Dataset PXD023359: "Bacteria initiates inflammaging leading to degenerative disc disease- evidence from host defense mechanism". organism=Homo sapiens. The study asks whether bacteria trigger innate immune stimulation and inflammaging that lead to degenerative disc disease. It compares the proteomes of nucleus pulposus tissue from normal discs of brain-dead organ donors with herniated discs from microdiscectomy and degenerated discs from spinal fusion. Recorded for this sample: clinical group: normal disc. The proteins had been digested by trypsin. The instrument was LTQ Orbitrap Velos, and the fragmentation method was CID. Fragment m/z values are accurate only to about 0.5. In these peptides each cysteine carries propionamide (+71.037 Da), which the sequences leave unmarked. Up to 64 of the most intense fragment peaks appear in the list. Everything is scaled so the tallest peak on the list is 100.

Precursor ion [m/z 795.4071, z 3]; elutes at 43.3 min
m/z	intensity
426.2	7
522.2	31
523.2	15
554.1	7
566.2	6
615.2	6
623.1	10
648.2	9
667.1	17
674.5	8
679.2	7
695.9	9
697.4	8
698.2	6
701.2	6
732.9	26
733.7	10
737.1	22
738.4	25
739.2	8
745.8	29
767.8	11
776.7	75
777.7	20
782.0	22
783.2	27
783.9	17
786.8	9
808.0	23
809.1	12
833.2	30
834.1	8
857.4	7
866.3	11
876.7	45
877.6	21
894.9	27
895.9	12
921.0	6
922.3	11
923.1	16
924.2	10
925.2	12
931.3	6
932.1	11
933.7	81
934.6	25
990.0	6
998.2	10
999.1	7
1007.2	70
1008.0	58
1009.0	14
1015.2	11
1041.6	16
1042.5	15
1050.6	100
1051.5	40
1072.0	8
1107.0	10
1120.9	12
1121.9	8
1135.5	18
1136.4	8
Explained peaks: 522.2 y4, 623.1 y5, 737.1 y6, 808.0 y7, 697.4 y13^2+, 732.9 y14^2+, 776.7 y15^2+, 833.2 y16^2+, 876.7 y17^2+, 933.7 y18^2+, 1007.2 y19^2+, 1050.6 y20^2+, 1107.0 y21^2+, 738.4 y21^3+, 1135.5 y22^2+, 931.3 b19^2+, 615.2 b6-NH3, 701.2 b7-H2O, 679.2 b14-H2O^2+, 922.3 b19-H2O^2+, 809.1 y7 13C
Top hit: LGLSFNSISAVDNGSLANTPHLR at M+1
Conf.: 0.65
Could also be: LGLSFNSISAVDN[Deamidated]GSLANTPHLR 0.10; LGLSFNSISAVDNGSLAN[Deamidated]TPHLR 0.10
Precursor neutral mass: 2383.199 Da (M+1 peak)